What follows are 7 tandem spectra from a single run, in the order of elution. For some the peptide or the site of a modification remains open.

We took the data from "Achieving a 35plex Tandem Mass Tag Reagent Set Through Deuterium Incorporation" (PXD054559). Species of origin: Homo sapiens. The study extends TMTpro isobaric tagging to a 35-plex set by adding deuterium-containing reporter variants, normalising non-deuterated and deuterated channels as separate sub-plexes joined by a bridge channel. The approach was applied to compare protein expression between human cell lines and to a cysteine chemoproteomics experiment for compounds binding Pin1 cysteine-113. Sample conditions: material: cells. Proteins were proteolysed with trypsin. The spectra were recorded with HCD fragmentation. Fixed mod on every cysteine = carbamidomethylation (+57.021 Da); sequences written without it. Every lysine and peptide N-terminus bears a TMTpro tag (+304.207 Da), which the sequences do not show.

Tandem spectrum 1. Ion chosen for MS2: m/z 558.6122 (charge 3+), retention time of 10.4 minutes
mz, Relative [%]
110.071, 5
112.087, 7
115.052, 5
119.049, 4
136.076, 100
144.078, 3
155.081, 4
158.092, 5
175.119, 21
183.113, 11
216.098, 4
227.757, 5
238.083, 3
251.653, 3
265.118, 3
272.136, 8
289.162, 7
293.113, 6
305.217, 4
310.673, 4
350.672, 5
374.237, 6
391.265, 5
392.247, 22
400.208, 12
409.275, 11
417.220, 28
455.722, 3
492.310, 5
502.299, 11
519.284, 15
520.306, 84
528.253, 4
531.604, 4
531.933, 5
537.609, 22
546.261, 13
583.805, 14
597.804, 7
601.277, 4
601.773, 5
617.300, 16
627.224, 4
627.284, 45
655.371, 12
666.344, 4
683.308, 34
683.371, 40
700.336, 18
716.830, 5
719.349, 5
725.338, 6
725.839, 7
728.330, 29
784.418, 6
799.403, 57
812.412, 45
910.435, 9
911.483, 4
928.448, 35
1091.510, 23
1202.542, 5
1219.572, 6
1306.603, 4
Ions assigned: none
Match: no peptide assigned

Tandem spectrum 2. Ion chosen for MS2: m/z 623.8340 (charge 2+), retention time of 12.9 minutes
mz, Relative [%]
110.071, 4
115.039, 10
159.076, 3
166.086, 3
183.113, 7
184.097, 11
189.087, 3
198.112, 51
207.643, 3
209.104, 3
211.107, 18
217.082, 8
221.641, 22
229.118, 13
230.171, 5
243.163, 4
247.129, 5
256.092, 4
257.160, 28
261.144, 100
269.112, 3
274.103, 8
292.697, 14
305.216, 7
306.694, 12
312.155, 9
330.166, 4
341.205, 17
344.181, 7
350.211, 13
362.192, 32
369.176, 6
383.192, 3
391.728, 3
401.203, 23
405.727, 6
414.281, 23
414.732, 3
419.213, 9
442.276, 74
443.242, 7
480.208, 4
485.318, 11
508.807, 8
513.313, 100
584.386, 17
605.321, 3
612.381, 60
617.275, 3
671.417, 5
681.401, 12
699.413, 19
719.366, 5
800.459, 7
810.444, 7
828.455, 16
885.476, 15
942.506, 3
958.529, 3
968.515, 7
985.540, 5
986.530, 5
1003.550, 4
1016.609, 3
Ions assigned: none
Match: unidentified

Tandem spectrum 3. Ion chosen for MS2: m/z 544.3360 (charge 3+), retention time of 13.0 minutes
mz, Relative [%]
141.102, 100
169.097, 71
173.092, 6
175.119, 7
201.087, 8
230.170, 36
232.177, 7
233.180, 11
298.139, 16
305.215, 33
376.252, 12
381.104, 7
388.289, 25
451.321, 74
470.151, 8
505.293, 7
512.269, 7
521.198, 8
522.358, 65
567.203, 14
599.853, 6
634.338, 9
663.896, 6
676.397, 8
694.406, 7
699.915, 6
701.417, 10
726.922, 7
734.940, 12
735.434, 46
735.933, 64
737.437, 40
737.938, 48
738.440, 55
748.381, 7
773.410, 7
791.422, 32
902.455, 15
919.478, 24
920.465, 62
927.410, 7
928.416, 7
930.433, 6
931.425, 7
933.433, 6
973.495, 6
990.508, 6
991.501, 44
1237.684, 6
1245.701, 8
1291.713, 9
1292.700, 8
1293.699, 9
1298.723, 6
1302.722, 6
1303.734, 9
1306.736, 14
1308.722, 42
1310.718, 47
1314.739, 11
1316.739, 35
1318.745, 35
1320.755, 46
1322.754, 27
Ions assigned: none
Match: no peptide assigned

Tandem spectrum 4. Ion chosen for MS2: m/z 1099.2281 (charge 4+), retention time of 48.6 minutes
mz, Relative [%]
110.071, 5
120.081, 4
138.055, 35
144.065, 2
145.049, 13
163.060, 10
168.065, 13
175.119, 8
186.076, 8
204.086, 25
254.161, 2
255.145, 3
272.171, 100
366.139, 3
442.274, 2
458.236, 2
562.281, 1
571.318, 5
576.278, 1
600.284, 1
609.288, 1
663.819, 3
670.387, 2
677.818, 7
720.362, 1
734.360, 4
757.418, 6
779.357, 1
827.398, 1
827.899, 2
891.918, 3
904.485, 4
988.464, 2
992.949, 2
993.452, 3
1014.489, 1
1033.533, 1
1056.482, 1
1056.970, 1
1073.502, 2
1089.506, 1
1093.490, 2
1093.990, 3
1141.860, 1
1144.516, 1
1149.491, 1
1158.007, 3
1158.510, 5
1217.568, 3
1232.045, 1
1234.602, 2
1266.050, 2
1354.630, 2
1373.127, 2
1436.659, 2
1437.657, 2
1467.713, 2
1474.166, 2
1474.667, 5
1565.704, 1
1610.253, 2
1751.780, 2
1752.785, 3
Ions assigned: none
Match: none found

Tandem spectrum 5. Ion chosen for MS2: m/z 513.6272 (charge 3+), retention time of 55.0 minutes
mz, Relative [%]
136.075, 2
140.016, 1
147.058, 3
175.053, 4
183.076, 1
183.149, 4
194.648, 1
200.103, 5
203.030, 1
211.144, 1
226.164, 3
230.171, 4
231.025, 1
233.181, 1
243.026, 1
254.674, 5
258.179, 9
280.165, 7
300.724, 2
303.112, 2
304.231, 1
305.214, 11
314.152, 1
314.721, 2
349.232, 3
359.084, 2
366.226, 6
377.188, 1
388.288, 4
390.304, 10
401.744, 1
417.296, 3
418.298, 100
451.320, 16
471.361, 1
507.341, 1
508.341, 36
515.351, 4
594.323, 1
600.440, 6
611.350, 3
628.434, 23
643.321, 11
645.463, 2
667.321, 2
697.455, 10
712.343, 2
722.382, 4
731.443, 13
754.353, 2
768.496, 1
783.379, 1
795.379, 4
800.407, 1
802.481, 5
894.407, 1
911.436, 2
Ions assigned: none
Match: no reliable match

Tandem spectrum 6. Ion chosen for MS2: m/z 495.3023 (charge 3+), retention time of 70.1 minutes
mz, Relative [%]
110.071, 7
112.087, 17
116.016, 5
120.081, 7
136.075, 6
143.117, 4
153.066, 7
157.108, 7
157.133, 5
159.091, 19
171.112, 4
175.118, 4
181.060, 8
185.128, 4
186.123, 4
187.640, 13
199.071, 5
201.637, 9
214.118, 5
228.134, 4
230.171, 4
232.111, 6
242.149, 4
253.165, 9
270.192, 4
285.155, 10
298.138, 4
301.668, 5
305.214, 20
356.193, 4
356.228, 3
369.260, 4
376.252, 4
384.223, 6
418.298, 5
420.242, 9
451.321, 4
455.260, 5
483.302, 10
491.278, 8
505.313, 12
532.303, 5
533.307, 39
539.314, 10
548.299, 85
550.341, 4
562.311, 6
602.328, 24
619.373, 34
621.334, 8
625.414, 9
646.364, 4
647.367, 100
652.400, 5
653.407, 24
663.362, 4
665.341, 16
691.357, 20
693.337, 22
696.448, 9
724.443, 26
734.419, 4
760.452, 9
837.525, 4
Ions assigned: none
Match: unassigned

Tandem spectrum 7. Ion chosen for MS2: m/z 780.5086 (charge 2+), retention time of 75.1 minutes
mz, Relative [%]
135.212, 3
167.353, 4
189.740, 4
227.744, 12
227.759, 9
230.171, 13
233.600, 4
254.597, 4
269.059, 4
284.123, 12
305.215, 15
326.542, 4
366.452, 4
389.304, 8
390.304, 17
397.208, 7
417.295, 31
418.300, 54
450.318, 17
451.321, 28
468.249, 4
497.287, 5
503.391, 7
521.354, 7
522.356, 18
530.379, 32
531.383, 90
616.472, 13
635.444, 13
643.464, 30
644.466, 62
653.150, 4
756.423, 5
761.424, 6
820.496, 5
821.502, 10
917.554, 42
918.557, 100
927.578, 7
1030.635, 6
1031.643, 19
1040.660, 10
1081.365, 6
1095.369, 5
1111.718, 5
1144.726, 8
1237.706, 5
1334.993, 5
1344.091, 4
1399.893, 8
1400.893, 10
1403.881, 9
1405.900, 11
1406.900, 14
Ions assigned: none
Match: no reliable match